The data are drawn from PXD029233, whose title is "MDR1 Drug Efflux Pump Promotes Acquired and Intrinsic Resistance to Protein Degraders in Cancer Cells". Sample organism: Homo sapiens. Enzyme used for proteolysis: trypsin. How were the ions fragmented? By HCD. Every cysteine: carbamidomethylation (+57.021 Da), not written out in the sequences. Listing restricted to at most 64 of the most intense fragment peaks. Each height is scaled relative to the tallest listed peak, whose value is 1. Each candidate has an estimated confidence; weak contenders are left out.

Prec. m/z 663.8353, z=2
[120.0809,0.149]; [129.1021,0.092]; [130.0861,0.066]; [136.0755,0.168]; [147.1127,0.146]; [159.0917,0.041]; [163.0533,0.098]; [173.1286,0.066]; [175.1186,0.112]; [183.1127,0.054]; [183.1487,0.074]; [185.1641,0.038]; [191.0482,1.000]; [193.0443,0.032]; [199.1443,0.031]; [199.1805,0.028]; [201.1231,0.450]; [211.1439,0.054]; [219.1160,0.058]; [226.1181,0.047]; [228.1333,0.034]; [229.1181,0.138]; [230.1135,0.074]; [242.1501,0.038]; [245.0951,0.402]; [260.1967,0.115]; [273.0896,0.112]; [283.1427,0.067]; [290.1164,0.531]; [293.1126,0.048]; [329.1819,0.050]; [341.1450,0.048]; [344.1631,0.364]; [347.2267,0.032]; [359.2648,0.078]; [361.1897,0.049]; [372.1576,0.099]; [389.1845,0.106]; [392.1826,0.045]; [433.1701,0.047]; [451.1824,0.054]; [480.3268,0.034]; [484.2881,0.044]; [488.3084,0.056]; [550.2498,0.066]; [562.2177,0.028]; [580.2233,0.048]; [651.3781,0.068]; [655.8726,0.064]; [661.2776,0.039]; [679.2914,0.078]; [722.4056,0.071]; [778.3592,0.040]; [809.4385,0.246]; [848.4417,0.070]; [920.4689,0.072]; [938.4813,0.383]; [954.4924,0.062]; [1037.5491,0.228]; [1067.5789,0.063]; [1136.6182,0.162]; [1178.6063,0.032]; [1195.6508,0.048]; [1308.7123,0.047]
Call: [Carbamyl]-M[Oxidation]VVESAYEVIK
Chance of being right: 0.90
Formula: C58H95N13O20S
Theoretical neutral mass: 1325.6537 Da
Bond coverage: 9 of 10
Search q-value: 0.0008
Protein: L-lactate dehydrogenase B chain (LDHB, P07195)
Protein positions: 234-244
Measured neutral mass: 1325.656 Da
Ion assignments: 191.0482 b1, 290.1164 b2, 201.1231 int. VE-CO, 938.4813 y8, 809.4385 y7, 1037.5491 y9, 136.0755 imm(Y), 1136.6182 y10, 147.1127 y1, 229.1181 int. VE, 260.1967 y2, 389.1845 b3, 163.0533 a1, 129.1021 y1-H2O, 359.2648 y3, 920.4689 y8-H2O, 722.4056 y6, 130.0861 y1-NH3, 488.3084 y4, 451.1824 int. ESAY, 361.1897 a3, 293.1126 int. YE, 226.1181 b2-CH4SO, 392.1826 int. YEV, 199.1443 int. VV